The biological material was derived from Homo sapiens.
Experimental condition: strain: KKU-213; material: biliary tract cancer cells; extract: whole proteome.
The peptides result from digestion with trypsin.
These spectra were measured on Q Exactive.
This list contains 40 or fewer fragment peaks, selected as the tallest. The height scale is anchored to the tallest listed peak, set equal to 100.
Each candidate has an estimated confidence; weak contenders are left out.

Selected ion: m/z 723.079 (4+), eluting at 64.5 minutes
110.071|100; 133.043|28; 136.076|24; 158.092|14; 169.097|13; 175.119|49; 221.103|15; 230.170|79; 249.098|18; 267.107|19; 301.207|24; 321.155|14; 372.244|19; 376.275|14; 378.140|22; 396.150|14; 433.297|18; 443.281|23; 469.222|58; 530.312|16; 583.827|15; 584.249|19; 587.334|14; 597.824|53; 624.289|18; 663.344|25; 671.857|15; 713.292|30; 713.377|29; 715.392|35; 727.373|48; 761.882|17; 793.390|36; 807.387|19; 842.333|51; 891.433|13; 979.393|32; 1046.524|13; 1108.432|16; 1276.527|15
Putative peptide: (tmt)-AAASGQPRPEMQC(cam)PAEHEEDMYR
Match probability: 0.99
Share of listed intensity explained: 83%
Bond coverage: 17 of 22
Protein: Ubiquitin thioesterase otulin (OTULIN, Q96BN8)
Residues: 35-57
Protein's organism: Homo sapiens
Annotated peaks: H immonium (110.071) | C(cam) immonium (133.043) | Y immonium (136.076) | y1-NH3 (158.092) | int. PA (169.097) | y1 (175.119) | whole tag (230.170) | int. EH-H2O (249.098) | int. EH (267.107) | b1 (301.207) | y2-NH3 (321.155) | b2 (372.244) | int. EHE-H2O (378.140) | int. EHE (396.150) | b3 (443.281) | y3 (469.222) | b4 (530.312) | y4 (584.249) | b5 (587.334) | b10^2 (597.824) | b11^2 (663.344) | y5 (713.292) | b6 (715.392) | b12^2 (727.373) | b13^2 (807.387) | y6 (842.333) | b15^2 (891.433) | y7 (979.393) | y8 (1108.432) | y10 (1276.527)